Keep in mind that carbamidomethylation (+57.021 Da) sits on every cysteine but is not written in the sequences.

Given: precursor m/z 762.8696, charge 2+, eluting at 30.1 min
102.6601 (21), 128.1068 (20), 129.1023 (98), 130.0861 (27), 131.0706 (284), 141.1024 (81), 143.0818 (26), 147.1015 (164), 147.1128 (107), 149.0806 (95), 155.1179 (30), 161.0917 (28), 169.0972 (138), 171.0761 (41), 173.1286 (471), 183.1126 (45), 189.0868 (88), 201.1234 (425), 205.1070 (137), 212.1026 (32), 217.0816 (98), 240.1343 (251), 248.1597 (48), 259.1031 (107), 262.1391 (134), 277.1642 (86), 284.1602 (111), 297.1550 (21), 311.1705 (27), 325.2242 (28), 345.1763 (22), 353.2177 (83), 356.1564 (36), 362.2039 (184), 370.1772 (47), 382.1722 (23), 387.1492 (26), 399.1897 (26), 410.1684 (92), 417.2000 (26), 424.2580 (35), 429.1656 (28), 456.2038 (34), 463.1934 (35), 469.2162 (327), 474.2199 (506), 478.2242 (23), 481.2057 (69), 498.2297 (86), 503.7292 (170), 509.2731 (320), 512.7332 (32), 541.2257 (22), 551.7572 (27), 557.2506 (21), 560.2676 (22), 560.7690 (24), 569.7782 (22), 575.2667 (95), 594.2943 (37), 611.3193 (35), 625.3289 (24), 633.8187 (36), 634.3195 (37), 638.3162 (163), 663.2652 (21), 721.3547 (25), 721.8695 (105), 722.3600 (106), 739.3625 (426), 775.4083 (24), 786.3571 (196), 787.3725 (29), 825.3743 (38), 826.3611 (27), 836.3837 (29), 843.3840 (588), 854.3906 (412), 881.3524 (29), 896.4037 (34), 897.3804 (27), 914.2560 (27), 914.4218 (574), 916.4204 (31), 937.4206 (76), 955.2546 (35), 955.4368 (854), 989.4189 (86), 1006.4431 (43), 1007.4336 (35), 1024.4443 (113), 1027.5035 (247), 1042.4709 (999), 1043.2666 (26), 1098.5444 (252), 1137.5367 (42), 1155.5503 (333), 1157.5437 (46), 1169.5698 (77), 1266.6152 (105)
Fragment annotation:
129.1023 → y1-H2O+
130.0861 → y1-NH3+
147.1128 → y1+
240.1343 → PAA internal
259.1031 → b3+
262.1391 → y2+
353.2177 → PAAL internal
356.1564 → b4+
410.1684 → b5-NH3+
424.2580 → PAALA internal
456.2038 → y4-H2O+
474.2199 → y4+
481.2057 → b6-NH3+
498.2297 → b6+
557.2506 → y5-H2O+
575.2667 → y5+
594.2943 → b7-NH3+
611.3193 → b7+
633.8187 → y13++
634.3195 → y13++ isotope
721.3547 → b9-H2O+
786.3571 → y7+
825.3743 → y8-H2O+
826.3611 → y8-NH3+
843.3840 → y8+
896.4037 → y9-H2O+
914.4218 → y9+
1027.5035 → y10+
1098.5444 → y11+
1169.5698 → y12+
Candidate: GSNPAALAGPNTPDDK
Est. probability: 99%
Other contenders: none
Formula: C63H101N19O25
Precursor error: +2.0 ppm
Share of listed intensity explained: 33%
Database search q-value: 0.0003
Residues whose order the peaks leave open: G1-N3, P10-N11, P13-D14

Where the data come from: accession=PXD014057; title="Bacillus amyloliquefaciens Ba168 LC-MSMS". The sample originates from Bacillus amyloliquefaciens. Culture supernatant proteins precipitated with ammonium sulfate, FASP digestion with trypsin, C18 desalting; nanoLC-MS/MS on C18 (60 min gradient) with Q Exactive, positive mode, data-dependent top10 HCD. Sample conditions: strain: Ba168 (CGMCC 6462); material: culture supernatant proteins; medium: inorganic nitrogen medium (glucose, ammonium sulfate); time: 72 h; extract: ammonium sulfate precipitate, tryptic digest. The peptides come from proteins digested with trypsin. Measured on Q Exactive.